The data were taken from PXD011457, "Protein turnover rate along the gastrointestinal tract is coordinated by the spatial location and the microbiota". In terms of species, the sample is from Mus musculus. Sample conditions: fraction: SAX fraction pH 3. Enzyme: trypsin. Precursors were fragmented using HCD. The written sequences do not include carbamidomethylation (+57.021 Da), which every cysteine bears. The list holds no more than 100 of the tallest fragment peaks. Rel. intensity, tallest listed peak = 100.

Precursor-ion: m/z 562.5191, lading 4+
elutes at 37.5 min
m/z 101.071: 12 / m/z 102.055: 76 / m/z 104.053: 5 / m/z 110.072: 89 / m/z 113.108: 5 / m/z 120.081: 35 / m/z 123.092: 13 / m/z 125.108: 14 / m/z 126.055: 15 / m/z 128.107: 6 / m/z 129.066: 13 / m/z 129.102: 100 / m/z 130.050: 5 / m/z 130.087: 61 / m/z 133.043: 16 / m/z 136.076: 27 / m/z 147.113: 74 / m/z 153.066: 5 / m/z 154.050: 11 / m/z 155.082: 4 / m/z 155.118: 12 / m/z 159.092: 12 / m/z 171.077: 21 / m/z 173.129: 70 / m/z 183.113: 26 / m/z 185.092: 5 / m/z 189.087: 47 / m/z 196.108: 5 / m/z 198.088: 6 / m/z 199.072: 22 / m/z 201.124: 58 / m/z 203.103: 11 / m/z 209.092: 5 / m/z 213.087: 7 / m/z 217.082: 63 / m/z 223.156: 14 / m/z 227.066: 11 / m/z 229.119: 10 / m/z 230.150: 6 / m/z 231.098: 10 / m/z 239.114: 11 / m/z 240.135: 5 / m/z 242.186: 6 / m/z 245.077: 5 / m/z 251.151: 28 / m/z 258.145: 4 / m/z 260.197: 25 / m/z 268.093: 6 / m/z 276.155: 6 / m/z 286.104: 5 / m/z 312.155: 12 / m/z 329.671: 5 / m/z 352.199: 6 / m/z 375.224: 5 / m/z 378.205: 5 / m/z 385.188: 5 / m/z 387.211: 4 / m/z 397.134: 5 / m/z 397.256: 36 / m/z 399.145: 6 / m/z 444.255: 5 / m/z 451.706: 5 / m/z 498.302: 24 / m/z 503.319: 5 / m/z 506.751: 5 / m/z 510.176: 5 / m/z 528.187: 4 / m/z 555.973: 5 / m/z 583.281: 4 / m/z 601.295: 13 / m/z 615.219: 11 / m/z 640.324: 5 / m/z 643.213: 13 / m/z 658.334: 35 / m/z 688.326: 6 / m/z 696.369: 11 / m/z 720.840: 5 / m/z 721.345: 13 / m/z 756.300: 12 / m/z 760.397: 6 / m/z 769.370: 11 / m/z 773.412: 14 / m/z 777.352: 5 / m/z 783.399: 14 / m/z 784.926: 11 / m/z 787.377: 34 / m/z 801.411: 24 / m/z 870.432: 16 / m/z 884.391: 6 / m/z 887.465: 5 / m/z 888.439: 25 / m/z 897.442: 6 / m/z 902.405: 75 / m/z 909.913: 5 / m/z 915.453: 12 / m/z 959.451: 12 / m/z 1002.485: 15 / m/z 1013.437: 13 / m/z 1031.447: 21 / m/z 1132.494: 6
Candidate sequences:
  LSEVERSLSNTEDECTHLK, 0.98
Modifications: only the fixed ones; Theoretical neutral mass: 2246.0485 Da; Mass error: -0.5 ppm; Intensity explained: 72%; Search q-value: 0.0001; From protein: Sarcolemmal membrane-associated protein (Slmap, Q3URD3); Protein's organism: Mus musculus; Observed mass: 2246.047 Da; Order not fixed by the main ion series: L1-S2, E5-S7, L8-N10
Assignments: y1-H2O = 129.10 | imm H = 110.07 | imm E = 102.06 | y7 = 902.41 | y1 = 147.11 | a2 = 173.13 | int. SE = 217.08 | y1-NH3 = 130.09 | b2 = 201.12 | int. SE-CO = 189.09 | y3 = 397.26 | y5 = 658.33 | y6 = 787.38 | int. HL = 251.15 | b2-H2O = 183.11 | y2 = 260.20 | y4 = 498.30 | b7 = 801.41 | int. SE-H2O = 199.07 | y8 = 1031.45 | imm C(cam) = 133.04 | int. HL-CO = 223.16 | b7-H2O = 783.40 | a7 = 773.41 | y8-H2O = 1013.44 | y16^2 = 959.45 | b3-H2O = 312.16 | int. TE-CO = 203.10 | int. TH = 239.11 | b6-H2O = 696.37 | int. ED-H2O = 227.07 | y6-H2O = 769.37 | int. EV = 229.12 | int. TE = 231.10 | int. TE-H2O = 213.09 | y2-H2O = 242.19 | y7-H2O = 884.39 | y9 = 1132.49 | int. THL = 352.20 | int. CTH = 399.15 | y5-H2O = 640.32 | y7^2 = 451.71 | int. RSLS = 444.26 | int. ED = 245.08 | y15^2 = 909.91 | y5^2 = 329.67 | y6-H2O^2 = 385.19 | int. ECTH = 528.19